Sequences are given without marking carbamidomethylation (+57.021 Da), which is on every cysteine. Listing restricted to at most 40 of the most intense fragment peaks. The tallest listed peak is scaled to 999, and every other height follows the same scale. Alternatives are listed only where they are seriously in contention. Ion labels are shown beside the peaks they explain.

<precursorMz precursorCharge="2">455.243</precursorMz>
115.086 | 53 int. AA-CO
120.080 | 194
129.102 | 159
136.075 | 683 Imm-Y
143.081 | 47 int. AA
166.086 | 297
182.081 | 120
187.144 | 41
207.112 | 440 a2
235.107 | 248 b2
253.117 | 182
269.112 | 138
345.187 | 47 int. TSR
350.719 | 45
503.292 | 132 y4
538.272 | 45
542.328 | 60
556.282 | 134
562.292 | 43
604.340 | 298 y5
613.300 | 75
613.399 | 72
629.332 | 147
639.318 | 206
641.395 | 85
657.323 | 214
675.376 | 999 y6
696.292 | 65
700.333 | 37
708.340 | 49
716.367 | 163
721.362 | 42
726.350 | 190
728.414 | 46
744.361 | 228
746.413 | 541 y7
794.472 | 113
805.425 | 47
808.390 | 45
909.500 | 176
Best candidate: YAATSRQL (prob. 0.99)
Elemental formula: C39H64N12O13
Matched intensity: 50%
Cleavages seen: 4 of 7
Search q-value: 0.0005
Neutral mass: 908.471 Da
Stretches of unproven order: S5-L8

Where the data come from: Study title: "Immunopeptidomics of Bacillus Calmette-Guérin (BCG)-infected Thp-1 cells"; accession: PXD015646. Experimental condition: organism: Homo sapiens infected with Mycobacterium bovis BCG; strain: THP-1; material: macrophage-like cells (PMA-differentiated); treatment: infection with BCG-GFP; extract: HLA class I-bound peptides (W6/32 immunoprecipitation); fraction: pooled odd HPLC fractions. No protease digestion was performed before the peptides were measured. Measurements were performed with Orbitrap Fusion Lumos as the instrument.